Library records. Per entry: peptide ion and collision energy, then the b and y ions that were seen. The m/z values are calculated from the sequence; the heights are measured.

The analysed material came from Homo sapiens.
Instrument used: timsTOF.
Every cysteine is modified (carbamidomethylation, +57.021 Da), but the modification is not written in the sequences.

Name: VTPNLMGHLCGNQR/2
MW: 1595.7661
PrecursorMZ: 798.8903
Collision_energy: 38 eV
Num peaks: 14
417.220 42 y3
474.242 36 y4
525.303 50 b5
634.273 63 y5
656.344 60 b6
747.357 52 y6
850.424 45 b8
884.416 89 y7
941.437 40 y8
963.508 43 b9
1072.478 60 y9
1185.562 33 y10
1299.604 100 y11
1396.657 29 y12

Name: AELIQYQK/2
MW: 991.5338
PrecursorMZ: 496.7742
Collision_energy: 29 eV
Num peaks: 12
201.087 15 b2
275.171 10 y2
314.171 15 b3
427.255 9 b4
438.235 11 y3
555.314 10 b5
566.293 34 y4
679.377 64 y5
718.377 14 b6
792.461 100 y6
846.436 12 b7
921.504 10 y7

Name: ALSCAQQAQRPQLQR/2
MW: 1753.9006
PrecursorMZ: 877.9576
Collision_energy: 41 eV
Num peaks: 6
303.178 66 y2
503.228 100 b5
641.373 42 y5
797.474 28 y6
996.570 33 y8
1114.542 54 b10